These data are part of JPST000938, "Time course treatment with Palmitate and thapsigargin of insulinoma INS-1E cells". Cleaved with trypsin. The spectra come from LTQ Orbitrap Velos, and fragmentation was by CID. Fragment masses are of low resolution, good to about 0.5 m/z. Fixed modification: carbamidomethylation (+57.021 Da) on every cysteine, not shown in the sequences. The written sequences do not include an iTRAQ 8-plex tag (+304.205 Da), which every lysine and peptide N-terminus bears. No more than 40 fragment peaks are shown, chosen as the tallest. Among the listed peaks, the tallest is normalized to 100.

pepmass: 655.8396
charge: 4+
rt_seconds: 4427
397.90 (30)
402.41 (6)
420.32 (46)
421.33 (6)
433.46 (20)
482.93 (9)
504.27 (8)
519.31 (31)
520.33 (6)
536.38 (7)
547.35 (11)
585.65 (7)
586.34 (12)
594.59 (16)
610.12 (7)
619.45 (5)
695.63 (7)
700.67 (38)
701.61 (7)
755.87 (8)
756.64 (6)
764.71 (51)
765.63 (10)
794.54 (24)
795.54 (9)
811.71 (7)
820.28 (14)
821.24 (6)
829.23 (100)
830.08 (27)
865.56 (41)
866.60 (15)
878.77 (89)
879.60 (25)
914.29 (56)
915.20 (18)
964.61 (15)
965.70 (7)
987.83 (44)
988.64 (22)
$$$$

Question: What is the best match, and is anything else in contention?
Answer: DVQFAVEQVLQEEHFDARR
ID confidence: 99%

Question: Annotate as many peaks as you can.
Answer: 829.23: y13^2 | 878.77: y14^2 | 914.29: y15^2 | 764.71: y12^2 | 420.32: b1 | 987.83: y16^2 | 865.56: b5 | 700.67: y11^2 | 519.31: b2 | 397.90: b4^2 | 794.54: b4 | 433.46: b5^2 | 594.59: y9^2 | 866.60: b5 M+1 | 964.61: b6 | 795.54: b4 M+1 | 482.93: b6^2 | 965.70: b6 M+1 | 421.33: b1 M+1 | 520.33: b2 M+1 | 402.41: y3 | 619.45: a3

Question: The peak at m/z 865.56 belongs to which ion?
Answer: Peak at m/z 865.56, assigned b5: the first 5 residues (DVQFA), charge 1+.